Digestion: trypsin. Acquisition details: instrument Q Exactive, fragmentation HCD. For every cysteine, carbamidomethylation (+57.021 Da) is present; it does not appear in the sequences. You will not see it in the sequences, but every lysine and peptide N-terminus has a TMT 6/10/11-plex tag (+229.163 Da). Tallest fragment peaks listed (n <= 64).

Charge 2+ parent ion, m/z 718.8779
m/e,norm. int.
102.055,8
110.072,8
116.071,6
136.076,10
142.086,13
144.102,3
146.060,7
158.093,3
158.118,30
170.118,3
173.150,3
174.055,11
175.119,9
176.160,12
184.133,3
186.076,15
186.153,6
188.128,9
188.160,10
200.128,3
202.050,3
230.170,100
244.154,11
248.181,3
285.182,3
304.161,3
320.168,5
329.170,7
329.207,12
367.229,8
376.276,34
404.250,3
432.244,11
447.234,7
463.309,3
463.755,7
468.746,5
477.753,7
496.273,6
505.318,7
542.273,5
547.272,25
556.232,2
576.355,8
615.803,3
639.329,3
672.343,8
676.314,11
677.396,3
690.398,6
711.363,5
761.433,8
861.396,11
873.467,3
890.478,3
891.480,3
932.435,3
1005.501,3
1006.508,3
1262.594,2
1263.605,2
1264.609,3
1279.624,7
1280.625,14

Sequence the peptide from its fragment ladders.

Precursor m/z 718.8779 at 2+ works out to 1435.741 Da neutral mass.

For the y series, read from the C-terminus and start from water plus a proton (19.018):
y1 376.276: +357.258 = K(+229.16)
y2 505.318: +129.042 = E
y3 576.355: +71.037 = A
y4 690.398: +114.043 = N
y5 761.433: +71.035 = A
y6 890.478: +129.045 = E
y7 1005.501: +115.023 = D
Subtract the last y ion from the whole peptide (MH+): 431.25 = perhaps A + M, or T + T, after taking off the terminal +229.16 (order unknown)

Start at 1.007 (a proton) and follow the b series from the N-terminus:
b(n) 432.244: +431.237 = perhaps A + M, or D + S, after taking off the terminal +229.16 (order unknown)
b(n) 547.272: +115.028 = D
b(n) 676.314: +129.042 = E
b(n) 861.396: +185.082 = perhaps A + N, or G + Q (order unknown)
b(n) 932.435: +71.039 = A
Between the last b ion and the whole peptide (MH+ - H2O): 486.30 = perhaps E + K(+229.16) (order unknown)

From these steps alone: <gap 431.237>DEANAEK.

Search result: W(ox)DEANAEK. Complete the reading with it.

- (tmt)-W(ox): calculated 431.237, observed 431.237
Whole peptide: calculated 1435.735 Da, measured 1435.741.

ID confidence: high
Matched peaks: 230.17 cleaved tag, 376.28 y1, 547.27 b2, 432.24 b1, 676.31 b3, 861.40 b5, 102.06 imm(E), 576.36 y3, 761.43 y5, 505.32 y2, 690.40 y4, 891.48 y6 13C, 1006.51 y7 13C, 1005.50 y7, 890.48 y6, 404.25 a1, 932.44 b6